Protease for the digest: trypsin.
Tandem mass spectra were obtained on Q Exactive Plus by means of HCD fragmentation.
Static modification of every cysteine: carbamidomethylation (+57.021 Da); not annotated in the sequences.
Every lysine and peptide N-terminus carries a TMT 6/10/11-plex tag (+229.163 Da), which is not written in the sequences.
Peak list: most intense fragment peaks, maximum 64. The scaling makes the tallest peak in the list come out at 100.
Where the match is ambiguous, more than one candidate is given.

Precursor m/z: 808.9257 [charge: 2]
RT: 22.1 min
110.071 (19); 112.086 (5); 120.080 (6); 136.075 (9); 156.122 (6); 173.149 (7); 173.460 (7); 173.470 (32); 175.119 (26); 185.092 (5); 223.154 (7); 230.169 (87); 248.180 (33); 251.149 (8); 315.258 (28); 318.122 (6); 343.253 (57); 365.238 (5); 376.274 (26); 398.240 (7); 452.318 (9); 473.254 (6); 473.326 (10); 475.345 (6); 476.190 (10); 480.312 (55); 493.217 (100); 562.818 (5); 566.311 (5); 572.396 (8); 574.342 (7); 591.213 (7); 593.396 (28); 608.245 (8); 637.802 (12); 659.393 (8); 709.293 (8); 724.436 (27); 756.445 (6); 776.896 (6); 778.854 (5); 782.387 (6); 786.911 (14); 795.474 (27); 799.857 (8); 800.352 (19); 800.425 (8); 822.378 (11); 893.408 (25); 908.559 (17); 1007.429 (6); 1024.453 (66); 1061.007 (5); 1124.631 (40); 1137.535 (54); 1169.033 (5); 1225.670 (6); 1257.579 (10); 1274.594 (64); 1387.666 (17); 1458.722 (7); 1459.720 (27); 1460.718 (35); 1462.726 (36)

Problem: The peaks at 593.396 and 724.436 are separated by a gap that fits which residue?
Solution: Gap 131.040: methionine (M), residue mass 131.040.

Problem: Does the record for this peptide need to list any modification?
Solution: Negative.

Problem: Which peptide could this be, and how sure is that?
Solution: LHLMALTDTGCR
Probability: 99%

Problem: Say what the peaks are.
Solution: 110.071 [immonium H], 112.086 [immonium R-NH3], 175.119 [y1], 223.154 [HL-CO internal], 230.169 [whole tag], 251.149 [HL internal], 315.258 [a1], 318.122 [y2-NH3], 343.253 [b1], 452.318 [a2], 476.190 [y4-NH3], 480.312 [b2], 493.217 [y4], 562.818 [b8²⁺], 591.213 [y5-NH3], 593.396 [b3], 608.245 [y5], 637.802 [y11²⁺], 709.293 [y6], 724.436 [b4], 795.474 [b5], 822.378 [y7], 893.408 [y8], 908.559 [b6], 1007.429 [y9-NH3], 1024.453 [y9], 1124.631 [b8], 1137.535 [y10], 1225.670 [b9], 1257.579 [y11-NH3], 1274.594 [y11]

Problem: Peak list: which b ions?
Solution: b1, b2, b3, b4, b5, b6, b8 and b9.

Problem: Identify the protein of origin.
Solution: Nucleoporin NUP170 (NUP170, G0S7B6, Chaetomium thermophilum), residues 392 to 403.

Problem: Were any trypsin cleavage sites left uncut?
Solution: There are none.